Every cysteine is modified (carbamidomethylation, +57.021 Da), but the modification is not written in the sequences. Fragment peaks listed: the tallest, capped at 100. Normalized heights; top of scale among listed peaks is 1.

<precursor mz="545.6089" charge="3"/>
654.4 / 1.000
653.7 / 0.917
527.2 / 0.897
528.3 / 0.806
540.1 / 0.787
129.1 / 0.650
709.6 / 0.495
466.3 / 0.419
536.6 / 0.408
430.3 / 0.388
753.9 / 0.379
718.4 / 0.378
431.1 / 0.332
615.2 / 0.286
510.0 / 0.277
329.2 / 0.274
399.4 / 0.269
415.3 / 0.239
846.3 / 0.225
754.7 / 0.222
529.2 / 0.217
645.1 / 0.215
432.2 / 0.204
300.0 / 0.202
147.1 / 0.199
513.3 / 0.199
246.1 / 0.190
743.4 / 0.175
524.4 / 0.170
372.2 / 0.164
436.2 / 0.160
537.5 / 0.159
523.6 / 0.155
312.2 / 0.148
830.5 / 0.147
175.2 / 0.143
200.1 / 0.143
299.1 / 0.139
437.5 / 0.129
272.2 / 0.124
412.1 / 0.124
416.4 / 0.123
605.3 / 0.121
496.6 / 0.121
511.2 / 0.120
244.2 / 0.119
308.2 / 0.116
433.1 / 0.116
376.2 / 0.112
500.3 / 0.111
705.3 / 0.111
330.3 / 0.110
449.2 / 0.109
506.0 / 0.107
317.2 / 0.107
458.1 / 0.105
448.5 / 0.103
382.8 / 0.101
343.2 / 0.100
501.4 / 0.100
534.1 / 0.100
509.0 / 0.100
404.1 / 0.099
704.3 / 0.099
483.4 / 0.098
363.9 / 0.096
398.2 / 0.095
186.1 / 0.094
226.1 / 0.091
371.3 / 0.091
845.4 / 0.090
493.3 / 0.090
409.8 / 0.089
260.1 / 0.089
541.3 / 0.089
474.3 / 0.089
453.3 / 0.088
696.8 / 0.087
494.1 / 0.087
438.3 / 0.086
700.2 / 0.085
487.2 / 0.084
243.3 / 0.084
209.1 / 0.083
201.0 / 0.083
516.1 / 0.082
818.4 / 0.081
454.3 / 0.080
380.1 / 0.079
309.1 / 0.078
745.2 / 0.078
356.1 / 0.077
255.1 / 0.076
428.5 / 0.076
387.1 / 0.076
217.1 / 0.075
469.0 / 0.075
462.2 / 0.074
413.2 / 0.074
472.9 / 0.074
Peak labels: 175.2 y1 +R, 272.2 y2 +P, 430.3 y4 +GT, 615.2 y6 +GK, 743.4 y7 +Q, 372.2 y7++, 830.5 y8 +S, 466.3 y9++ +T, 605.3 y11++ +YD, 653.7 y12++ +P, 718.4 y13++ +E, 753.9 y14++ +A, 200.1 b2 +KA, 329.2 b3 +E, 704.3 b6 +PYD, 255.1 y2-NH3, 356.1 y3-NH3
Rank 1: KAEPYDTSQGKGTPR 99%
PTMs: none | Elemental formula: C69H111N21O25 | Calculated mass: 1633.8060 Da | Intensity explained: 23% | Bond coverage: 11 of 14 | Species: Mus musculus | Observed mass: 1633.805 Da

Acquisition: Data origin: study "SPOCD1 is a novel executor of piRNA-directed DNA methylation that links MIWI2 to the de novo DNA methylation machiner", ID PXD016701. The biological source of the sample is Mus musculus. Conditions of this sample: material: foetal testis; time: embryonic day 16.5; genotype: Spocd1 HA-tagged (Spocd1HA/+); treatment: benzonase; extract: anti-HA immunoprecipitation. Peptides were produced with trypsin as the protease. The instrument in this experiment was Orbitrap Fusion Lumos; ions were fragmented by HCD. Fragment masses are of low resolution, good to about 0.5 m/z.